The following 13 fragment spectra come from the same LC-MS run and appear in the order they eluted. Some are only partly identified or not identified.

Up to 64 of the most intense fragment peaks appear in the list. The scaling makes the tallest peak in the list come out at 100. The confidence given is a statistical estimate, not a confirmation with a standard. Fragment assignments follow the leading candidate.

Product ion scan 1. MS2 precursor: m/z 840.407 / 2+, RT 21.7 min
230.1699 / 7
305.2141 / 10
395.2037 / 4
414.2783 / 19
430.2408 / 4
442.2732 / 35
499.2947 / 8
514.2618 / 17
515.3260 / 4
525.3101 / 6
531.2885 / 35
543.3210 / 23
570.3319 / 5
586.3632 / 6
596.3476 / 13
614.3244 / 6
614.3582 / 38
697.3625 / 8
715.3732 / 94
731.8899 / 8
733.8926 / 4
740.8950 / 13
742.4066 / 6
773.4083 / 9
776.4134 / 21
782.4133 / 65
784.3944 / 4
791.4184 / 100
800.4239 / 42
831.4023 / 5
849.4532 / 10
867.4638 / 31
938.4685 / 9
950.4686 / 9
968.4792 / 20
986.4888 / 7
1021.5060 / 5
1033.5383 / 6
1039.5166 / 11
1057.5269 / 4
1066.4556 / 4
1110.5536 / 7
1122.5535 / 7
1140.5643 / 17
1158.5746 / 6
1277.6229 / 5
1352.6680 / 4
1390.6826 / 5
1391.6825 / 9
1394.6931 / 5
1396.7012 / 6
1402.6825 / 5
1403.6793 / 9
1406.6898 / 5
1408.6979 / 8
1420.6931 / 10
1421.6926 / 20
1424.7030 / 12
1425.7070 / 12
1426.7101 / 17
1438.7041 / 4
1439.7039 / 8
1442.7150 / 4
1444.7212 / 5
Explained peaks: 305.2141: tag ion; 414.2783: a1; 442.2732: b1; 514.2618: y5-NH3; 515.3260: a2; 525.3101: b2-H2O; 531.2885: y5; 543.3210: b2; 586.3632: a3; 596.3476: b3-H2O; 614.3582: b3; 697.3625: y7-H2O; 715.3732: y7; 731.8899: b12-H3PO4^2+; 784.3944: y8-H3PO4; 791.4184: precursor-H3PO4^2+; 831.4023: precursor-H2O^2+; 867.4638: b6-H3PO4; 968.4792: y10-H3PO4; 1039.5166: y11-H3PO4; 1066.4556: y10; 1140.5643: y12-H3PO4
Plausible peptides:
1) (tmtpro)-HTAPSS(ph)PSPGTRT - 95%
Share of listed intensity explained: 55%

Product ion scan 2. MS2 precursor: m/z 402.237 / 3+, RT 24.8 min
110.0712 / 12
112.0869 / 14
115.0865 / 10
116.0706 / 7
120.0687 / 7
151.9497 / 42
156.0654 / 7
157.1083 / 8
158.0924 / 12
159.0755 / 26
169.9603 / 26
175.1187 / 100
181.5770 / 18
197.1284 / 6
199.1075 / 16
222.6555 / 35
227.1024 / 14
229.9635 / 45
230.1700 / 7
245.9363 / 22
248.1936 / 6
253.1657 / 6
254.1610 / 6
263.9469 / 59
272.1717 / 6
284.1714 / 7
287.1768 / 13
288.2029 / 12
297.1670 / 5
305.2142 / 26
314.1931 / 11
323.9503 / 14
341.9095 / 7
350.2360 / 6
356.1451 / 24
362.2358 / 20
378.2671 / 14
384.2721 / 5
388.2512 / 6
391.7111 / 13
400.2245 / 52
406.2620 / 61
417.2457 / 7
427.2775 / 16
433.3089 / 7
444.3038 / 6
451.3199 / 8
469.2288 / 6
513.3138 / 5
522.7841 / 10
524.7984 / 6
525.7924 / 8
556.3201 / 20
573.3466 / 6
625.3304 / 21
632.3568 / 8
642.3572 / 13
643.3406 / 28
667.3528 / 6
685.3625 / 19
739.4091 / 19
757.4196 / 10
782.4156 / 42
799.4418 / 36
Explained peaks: 112.0869: imm(R-NH3); 157.1083: y1-H2O; 158.0924: y1-NH3; 175.1187: y1; 199.1075: internal-PE-CO; 222.6555: y3^2+; 227.1024: internal-PE; 287.1768: y4^2+; 305.2142: tag ion; 314.1931: y2-NH3; 356.1451: internal-PEE; 378.2671: a1; 391.7111: y6-NH3^2+; 400.2245: y6^2+; 406.2620: b1; 427.2775: y3-NH3; 444.3038: y3; 469.2288: internal-PEEI; 556.3201: y4-NH3; 573.3466: y4; 625.3304: internal-PEEIR; 632.3568: b3; 685.3625: y5-NH3; 782.4156: y6-NH3; 799.4418: y6
Plausible peptides:
1) (tmtpro)-TPEEIRR - 90%
2) (tmtpro)-TPEELRR - 5%
Share of listed intensity explained: 53%

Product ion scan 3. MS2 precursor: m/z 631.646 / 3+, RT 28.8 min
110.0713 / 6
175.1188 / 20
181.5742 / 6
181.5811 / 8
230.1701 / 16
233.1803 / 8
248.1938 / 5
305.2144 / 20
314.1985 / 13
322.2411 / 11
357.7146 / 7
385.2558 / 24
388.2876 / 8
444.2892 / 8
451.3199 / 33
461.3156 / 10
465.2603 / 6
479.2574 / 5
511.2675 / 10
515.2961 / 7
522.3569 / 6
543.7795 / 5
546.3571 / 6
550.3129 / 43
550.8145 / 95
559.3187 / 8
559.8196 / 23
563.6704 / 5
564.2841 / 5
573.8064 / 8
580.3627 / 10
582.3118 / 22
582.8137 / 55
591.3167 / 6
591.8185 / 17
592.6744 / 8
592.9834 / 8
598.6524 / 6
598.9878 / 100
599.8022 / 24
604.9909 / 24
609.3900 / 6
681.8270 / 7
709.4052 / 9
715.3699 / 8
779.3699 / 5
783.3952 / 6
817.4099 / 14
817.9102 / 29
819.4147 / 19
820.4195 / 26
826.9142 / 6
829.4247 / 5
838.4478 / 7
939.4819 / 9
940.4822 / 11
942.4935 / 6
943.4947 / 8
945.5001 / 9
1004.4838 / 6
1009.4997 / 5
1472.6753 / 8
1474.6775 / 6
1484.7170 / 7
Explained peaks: 305.2144: tag ion; 314.1985: b3-H3PO4^2+; 357.7146: b4-H3PO4^2+; 451.3199: y1; 461.3156: b1; 479.2574: b7-H3PO4^2+; 543.7795: b8-H3PO4^2+; 580.3627: y2; 598.9878: precursor-H3PO4^3+; 709.4052: y3; 838.4478: y4
Plausible peptides:
1) (tmtpro)-RPS(ph)SGGEEEEK(tmtpro) - 95%
Share of listed intensity explained: 23%

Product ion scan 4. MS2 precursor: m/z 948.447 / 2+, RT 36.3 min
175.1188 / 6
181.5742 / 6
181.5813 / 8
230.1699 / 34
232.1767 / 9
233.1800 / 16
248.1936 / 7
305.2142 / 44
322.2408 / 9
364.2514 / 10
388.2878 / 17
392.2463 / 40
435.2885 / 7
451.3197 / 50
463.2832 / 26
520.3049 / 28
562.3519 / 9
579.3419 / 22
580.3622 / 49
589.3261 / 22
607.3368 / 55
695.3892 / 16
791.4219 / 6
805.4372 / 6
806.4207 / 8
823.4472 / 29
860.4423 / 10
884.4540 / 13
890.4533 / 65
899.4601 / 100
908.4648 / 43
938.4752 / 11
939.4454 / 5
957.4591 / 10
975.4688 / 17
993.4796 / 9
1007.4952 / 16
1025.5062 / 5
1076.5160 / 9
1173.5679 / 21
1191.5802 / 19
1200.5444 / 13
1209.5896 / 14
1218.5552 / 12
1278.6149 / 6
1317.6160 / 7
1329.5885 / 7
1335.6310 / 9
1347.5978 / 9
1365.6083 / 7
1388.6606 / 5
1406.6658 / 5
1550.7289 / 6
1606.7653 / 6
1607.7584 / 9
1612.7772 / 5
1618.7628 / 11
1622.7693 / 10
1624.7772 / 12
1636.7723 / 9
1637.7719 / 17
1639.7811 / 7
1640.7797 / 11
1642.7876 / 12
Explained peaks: 305.2142: tag ion; 364.2514: a1; 392.2463: b1; 435.2885: a2; 451.3197: y1; 463.2832: b2; 520.3049: b3; 562.3519: y2-H2O; 579.3419: a4; 580.3622: y2; 589.3261: b4-H2O; 607.3368: b4; 695.3892: y3; 791.4219: b6; 805.4372: y4-H2O; 806.4207: y4-NH3; 823.4472: y4; 860.4423: b7-H3PO4; 899.4601: precursor-H3PO4^2+; 938.4752: y5; 939.4454: precursor-H2O^2+; 975.4688: b8-H3PO4; 1007.4952: y6-H3PO4; 1191.5802: y8-H3PO4; 1218.5552: b10-H3PO4; 1278.6149: y9-H3PO4; 1335.6310: y10-H3PO4; 1347.5978: b11-H3PO4; 1406.6658: y11-H3PO4
Plausible peptides:
1) (tmtpro)-SAGSPSS(ph)DQDEK(tmtpro) - 80%
2) (tmtpro)-SAGSPS(ph)SDQDEK(tmtpro) - 15%

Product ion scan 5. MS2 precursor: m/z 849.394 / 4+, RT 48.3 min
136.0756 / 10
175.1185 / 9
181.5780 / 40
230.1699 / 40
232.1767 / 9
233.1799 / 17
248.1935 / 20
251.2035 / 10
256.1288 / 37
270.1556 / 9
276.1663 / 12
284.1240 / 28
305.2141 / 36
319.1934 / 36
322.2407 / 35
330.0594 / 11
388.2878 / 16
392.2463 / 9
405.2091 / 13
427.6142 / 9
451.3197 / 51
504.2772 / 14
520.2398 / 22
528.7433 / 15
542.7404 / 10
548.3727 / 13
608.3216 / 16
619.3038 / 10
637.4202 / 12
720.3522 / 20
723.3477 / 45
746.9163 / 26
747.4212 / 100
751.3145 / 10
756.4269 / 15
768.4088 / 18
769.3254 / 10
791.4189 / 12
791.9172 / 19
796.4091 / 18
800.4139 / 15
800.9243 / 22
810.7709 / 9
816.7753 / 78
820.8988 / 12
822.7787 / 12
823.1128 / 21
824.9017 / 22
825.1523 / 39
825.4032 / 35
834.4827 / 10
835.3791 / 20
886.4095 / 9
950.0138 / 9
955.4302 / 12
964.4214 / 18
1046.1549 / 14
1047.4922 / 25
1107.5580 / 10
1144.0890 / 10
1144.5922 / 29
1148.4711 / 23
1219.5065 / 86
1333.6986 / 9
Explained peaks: 136.0756: imm(Y); 305.2141: tag ion; 392.2463: b1; 427.6142: y6^3+; 451.3197: y1; 608.3216: b3; 723.3477: b4; 824.9017: precursor-H3PO4^4+; 825.1523: precursor-H3PO4^4+ isotope; 825.4032: precursor-H3PO4^4+ 2nd isotope; 834.4827: y9^2+; 886.4095: b5; 955.4302: b6-H3PO4
Plausible peptides:
1) (tmtpro)-STDDYS(ph)EADEDDEEEGK(tmtpro)PSRK(tmtpro) - 90%
Share of listed intensity explained: 21%

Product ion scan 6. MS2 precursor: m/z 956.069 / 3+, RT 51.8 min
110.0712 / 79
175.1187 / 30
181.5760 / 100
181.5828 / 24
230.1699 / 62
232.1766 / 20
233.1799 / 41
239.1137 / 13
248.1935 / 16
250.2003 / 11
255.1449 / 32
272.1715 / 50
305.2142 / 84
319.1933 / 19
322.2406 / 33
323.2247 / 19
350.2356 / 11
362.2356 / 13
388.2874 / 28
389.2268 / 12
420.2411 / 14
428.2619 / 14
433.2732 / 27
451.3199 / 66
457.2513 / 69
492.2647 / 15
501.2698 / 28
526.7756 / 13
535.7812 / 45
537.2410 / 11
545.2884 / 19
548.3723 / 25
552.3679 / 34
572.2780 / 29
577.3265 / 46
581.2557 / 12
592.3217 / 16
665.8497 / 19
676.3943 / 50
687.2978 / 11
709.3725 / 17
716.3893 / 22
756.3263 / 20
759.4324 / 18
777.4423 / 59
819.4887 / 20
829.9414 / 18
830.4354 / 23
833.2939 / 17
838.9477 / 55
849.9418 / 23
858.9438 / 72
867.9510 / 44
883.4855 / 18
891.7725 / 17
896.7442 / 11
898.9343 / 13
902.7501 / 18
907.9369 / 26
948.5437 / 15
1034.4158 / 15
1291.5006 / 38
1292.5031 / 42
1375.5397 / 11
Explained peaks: 110.0712: imm(H); 175.1187: y1; 255.1449: y2-NH3; 272.1715: y2; 305.2142: tag ion; 362.2356: b1; 457.2513: y4; 492.2647: b7-H2O^2+; 501.2698: b7^2+; 535.7812: b8-H2O^2+; 572.2780: y5; 577.3265: b3; 592.3217: b9-H2O^2+; 665.8497: b10^2+; 676.3943: b4; 756.3263: y7-H3PO4; 759.4324: b5-H2O; 777.4423: b5; 1034.4158: y9-H3PO4; 1291.5006: y11-H3PO4; 1292.5031: y11-H3PO4 isotope
Plausible peptides:
1) (tmtpro)-GSQVTHSSLEM(ox)PC(cam)YDS(ph)DDANPR - 98%
Share of listed intensity explained: 42%

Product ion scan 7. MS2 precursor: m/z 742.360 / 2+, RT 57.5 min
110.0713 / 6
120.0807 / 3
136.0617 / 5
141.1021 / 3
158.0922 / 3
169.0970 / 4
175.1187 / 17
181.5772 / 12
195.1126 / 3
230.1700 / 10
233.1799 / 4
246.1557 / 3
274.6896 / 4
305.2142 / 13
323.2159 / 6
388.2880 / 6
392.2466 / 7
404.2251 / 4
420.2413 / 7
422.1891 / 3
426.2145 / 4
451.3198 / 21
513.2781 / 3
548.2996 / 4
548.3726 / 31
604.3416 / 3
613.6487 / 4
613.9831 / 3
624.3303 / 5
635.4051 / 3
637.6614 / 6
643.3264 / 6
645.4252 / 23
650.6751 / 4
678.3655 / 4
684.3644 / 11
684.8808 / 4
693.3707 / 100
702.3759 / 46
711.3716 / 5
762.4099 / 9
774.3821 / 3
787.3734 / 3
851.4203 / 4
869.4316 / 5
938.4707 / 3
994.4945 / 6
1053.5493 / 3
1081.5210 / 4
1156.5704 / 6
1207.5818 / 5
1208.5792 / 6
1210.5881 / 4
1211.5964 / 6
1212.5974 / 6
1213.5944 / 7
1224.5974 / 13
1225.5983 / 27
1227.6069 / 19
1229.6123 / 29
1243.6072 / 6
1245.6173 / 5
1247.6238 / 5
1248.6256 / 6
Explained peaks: 158.0922: y1-NH3; 175.1187: y1; 246.1557: y2; 305.2142: tag ion; 392.2466: b1; 404.2251: y4; 604.3416: y6; 624.3303: b3-H3PO4; 693.3707: precursor-H3PO4^2+; 762.4099: y8; 869.4316: b6-H3PO4; 994.4945: y10-H3PO4; 1053.5493: b8-H3PO4
Plausible peptides:
1) (tmtpro)-SYS(ph)SASLASAR - 98%
Share of listed intensity explained: 30%

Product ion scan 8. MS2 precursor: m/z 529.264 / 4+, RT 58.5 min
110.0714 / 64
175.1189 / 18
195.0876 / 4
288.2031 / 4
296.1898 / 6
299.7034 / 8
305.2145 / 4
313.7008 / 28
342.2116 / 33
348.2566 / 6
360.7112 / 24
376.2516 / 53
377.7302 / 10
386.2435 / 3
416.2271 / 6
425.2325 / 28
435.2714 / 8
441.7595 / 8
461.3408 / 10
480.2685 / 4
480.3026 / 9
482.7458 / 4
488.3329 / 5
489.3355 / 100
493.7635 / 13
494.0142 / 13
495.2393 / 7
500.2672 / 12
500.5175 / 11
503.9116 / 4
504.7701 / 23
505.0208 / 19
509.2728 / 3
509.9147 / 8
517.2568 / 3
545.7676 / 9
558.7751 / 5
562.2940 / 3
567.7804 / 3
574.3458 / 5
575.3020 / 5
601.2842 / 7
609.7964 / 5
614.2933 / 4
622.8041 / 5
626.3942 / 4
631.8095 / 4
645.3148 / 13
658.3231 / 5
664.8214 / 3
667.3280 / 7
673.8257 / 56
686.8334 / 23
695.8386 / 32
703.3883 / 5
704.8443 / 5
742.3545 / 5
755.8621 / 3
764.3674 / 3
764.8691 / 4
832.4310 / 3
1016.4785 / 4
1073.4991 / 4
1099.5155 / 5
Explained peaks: 110.0714: imm(H); 175.1189: y1; 195.0876: internal-HG; 288.2031: y2; 296.1898: y4^2+; 305.2145: tag ion; 313.7008: b3^2+; 342.2116: b4^2+; 348.2566: a1; 360.7112: y5^2+; 376.2516: b1; 377.7302: b5^2+; 416.2271: y6-H2O^2+; 425.2325: y6^2+; 435.2714: y3; 441.7595: b6^2+; 461.3408: a2; 482.7458: y7^2+; 489.3355: b2; 504.7701: precursor-H3PO4^4+; 505.0208: precursor-H3PO4^4+ isotope; 517.2568: y8-H3PO4^2+; 567.7804: y9-H3PO4^2+; 574.3458: y4-NH3; 626.3942: b3; 631.8095: y10-H3PO4^2+; 667.3280: y11-H3PO4^2+; 695.8386: y12-H3PO4^2+; 703.3883: y5-NH3; 764.3674: y13-H3PO4^2+; 764.8691: y13-H3PO4^2+ isotope; 832.4310: y6-NH3
Plausible peptides:
1) (tmtpro)-ALHGAQTS(ph)DEERFLR - 90%
2) (tmtpro)-ALHGAQT(ph)SDEERFLR - 10%
Share of listed intensity explained: 66%

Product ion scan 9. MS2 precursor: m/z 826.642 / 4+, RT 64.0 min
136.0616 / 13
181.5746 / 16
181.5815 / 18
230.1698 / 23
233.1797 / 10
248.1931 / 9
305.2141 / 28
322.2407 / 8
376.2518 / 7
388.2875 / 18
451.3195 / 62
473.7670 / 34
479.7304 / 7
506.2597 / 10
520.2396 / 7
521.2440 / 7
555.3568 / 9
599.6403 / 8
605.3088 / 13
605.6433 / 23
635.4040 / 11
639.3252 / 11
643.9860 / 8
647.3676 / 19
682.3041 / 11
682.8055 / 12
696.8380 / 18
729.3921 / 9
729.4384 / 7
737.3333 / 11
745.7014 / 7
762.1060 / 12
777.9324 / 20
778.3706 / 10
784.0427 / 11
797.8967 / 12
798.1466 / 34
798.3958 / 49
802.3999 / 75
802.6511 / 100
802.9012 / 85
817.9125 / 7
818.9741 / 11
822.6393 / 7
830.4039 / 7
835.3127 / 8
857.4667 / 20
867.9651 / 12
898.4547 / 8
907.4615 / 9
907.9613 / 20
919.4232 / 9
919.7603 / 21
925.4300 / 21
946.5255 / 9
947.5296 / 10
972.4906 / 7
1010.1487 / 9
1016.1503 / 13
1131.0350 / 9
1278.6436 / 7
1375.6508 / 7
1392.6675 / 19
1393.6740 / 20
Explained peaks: 305.2141: tag ion; 376.2518: b1; 451.3195: y1; 473.7670: b6^2+; 605.3088: y13^3+; 605.6433: y13^3+ isotope; 639.3252: b9-H3PO4^2+; 696.8380: b10-H3PO4^2+; 778.3706: b11-H3PO4^2+; 857.4667: y5; 898.4547: y13-H2O^2+; 907.4615: y13^2+; 946.5255: b6; 947.5296: b6 isotope; 972.4906: y6; 1392.6675: b10-H3PO4; 1393.6740: b10-H3PO4 isotope
Plausible peptides:
1) (tmtpro)-ARPTTDS(ph)FDDYPPRRGDDSFGDK(tmtpro) - 90%
Share of listed intensity explained: 27%

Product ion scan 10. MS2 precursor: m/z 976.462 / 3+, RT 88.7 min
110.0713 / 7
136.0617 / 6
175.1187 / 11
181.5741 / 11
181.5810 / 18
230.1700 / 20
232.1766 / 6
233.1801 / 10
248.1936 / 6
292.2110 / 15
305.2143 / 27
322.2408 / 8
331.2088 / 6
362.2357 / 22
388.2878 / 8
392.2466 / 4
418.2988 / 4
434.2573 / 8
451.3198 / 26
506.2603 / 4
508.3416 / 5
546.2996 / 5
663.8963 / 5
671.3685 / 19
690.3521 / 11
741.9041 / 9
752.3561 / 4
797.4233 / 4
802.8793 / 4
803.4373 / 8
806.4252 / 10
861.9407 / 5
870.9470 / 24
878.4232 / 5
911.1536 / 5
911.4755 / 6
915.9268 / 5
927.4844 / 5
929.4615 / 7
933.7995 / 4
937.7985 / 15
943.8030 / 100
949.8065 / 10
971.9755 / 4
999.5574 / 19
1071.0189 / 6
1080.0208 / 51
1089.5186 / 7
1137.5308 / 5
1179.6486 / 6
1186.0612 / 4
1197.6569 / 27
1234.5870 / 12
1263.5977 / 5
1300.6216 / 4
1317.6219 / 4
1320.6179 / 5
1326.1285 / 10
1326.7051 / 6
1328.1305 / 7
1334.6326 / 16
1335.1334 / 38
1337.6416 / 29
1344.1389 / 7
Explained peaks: 175.1187: y1; 305.2143: tag ion; 331.2088: y3; 362.2357: b1; 546.2996: y6; 671.3685: b4; 690.3521: y8; 741.9041: y15^2+; 752.3561: b11-H3PO4^2+; 797.4233: y16-H2O^2+; 803.4373: y9; 806.4252: y16^2+; 861.9407: y17-H2O^2+; 870.9470: y17^2+; 915.9268: b14-H3PO4^2+; 943.8030: precursor-H3PO4^3+; 971.9755: y19^2+; 999.5574: y11; 1080.0208: y21-H3PO4^2+; 1089.5186: b8-H3PO4; 1137.5308: y22-H3PO4^2+; 1179.6486: y13-H2O; 1186.0612: y23-H3PO4^2+; 1197.6569: y13; 1234.5870: y24-H3PO4^2+; 1326.7051: y14
Plausible peptides:
1) (tmtpro)-GPPDFS(ph)SDEEREPTPVLGSGASVGR - 90%
2) (tmtpro)-GPPDFSS(ph)DEEREPTPVLGSGASVGR - 5%
Share of listed intensity explained: 53%

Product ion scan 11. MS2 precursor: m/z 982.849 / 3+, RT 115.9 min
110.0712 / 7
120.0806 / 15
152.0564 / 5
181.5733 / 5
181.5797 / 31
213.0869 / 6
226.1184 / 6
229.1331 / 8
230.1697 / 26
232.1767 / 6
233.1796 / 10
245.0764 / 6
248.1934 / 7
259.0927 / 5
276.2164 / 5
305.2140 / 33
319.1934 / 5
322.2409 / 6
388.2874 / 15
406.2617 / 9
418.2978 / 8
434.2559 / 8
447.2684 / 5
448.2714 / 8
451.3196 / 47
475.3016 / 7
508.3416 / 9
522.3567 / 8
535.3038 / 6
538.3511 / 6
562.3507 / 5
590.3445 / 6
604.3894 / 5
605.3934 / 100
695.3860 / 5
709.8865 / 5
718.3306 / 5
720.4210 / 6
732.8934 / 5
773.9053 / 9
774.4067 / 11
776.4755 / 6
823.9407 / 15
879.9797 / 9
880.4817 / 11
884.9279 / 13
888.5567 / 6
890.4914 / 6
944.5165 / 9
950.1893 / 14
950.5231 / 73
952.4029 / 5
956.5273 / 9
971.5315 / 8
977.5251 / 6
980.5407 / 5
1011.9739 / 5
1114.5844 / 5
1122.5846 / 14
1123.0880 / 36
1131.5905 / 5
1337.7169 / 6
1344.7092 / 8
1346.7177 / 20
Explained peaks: 305.2140: tag ion; 406.2617: b1; 451.3196: y1; 508.3416: y2; 535.3038: b2; 605.3934: y3; 720.4210: y4; 773.9053: b11^2+; 774.4067: b11^2+ isotope; 879.9797: b13^2+; 880.4817: b13^2+ isotope; 890.4914: b6; 950.1893: precursor-H3PO4^3+; 977.5251: y7-H3PO4; 1122.5846: b18-H3PO4^2+; 1123.0880: b18-H3PO4^2+ isotope
Plausible peptides:
1) (tmtpro)-TEQGAVLREEEVLLS(ph)STDPGK(tmtpro) - 40%
2) (tmtpro)-TEQGAVLREEEVLLSS(ph)TDPGK(tmtpro) - 35%
3) (tmtpro)-TEQGAVLREEEVLLSST(ph)DPGK(tmtpro) - 20%

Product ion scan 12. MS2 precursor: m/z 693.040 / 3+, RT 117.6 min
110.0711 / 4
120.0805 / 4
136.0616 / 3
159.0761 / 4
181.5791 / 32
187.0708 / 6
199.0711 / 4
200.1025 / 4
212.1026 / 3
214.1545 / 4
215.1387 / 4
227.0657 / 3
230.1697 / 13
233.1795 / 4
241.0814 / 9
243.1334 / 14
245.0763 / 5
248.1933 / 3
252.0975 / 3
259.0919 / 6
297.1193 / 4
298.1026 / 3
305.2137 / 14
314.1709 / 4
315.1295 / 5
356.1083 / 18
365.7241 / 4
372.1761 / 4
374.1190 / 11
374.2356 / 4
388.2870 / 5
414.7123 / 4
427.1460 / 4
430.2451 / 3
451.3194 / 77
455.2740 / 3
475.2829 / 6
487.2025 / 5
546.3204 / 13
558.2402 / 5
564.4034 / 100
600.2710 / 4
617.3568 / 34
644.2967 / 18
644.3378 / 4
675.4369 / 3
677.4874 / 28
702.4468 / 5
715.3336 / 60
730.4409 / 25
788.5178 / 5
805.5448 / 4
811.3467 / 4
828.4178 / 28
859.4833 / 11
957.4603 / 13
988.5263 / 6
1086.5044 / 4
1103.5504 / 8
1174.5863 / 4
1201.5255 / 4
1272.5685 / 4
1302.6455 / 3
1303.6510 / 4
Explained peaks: 159.0761: internal-DA-CO; 187.0708: internal-DA; 200.1025: internal-AQ; 215.1387: internal-LE-CO; 227.0657: internal-ED-H2O; 241.0814: internal-EE-H2O; 243.1334: internal-LE; 245.0763: internal-ED; 259.0919: internal-EE; 305.2137: tag ion; 314.1709: internal-ALE; 315.1295: internal-DAQ; 356.1083: internal-EED-H2O; 372.1761: internal-LEE; 374.1190: internal-EED; 451.3194: y1; 475.2829: b2-H3PO4; 487.2025: internal-LEED; 546.3204: b3-H3PO4; 564.4034: y2; 617.3568: b4-H3PO4; 644.2967: b3; 677.4874: y3; 715.3336: b4; 730.4409: b5-H3PO4; 788.5178: y4-NH3; 805.5448: y4; 828.4178: b5; 859.4833: b6-H3PO4; 957.4603: b6; 988.5263: b7-H3PO4; 1086.5044: b7; 1103.5504: b8-H3PO4; 1174.5863: b9-H3PO4; 1201.5255: b8; 1272.5685: b9; 1302.6455: b10-H3PO4; 1303.6510: b10-H3PO4 isotope
Plausible peptides:
1) (tmtpro)-S(ph)TAALEEDAQILK(tmtpro) - 90%
2) (tmtpro)-ST(ph)AALEEDAQILK(tmtpro) - 10%
Share of listed intensity explained: 81%

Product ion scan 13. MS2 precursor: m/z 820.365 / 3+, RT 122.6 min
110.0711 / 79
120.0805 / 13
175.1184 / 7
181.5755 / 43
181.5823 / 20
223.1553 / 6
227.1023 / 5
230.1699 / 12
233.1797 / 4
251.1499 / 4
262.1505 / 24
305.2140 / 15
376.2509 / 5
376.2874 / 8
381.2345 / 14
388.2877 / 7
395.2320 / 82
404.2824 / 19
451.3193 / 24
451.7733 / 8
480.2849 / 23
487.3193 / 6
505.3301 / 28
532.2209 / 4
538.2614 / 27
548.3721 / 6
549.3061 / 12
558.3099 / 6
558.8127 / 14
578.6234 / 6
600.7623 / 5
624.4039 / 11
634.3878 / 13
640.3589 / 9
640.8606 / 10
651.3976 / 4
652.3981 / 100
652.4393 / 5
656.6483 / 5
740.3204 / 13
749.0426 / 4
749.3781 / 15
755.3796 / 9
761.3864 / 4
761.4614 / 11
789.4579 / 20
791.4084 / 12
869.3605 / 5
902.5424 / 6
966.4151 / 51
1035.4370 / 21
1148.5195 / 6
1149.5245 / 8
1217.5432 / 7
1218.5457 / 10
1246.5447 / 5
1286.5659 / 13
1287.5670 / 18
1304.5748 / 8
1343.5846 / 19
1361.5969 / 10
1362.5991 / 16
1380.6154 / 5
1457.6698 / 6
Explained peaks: 110.0711: imm(H); 120.0805: imm(F); 175.1184: y1; 223.1553: internal-HI-CO; 227.1023: internal-PE; 251.1499: internal-HI; 262.1505: y2; 305.2140: tag ion; 376.2874: a1; 395.2320: b4^2+; 404.2824: b1; 451.7733: b5^2+; 480.2849: b6^2+; 487.3193: b2-H2O; 505.3301: b2; 538.2614: y4; 558.3099: b8-H3PO4^2+; 624.4039: a3; 634.3878: b3-H2O; 652.3981: b3; 740.3204: y6; 761.4614: a4; 789.4579: b4; 869.3605: y7; 902.5424: b5; 966.4151: y8; 1035.4370: y9-H3PO4; 1148.5195: y10-H3PO4; 1149.5245: y10-H3PO4 isotope
Plausible peptides:
1) (tmtpro)-VTFHIGSS(ph)IS(ph)PESDFESR - 55%
2) (tmtpro)-VTFHIGS(ph)SIS(ph)PESDFESR - 45%

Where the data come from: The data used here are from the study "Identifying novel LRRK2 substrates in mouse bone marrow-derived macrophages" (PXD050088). Sample: Mus musculus. The sample: material: bone marrow-derived macrophages. Digest: trypsin. The mass spectrometer used was Orbitrap Eclipse, with HCD as the fragmentation method.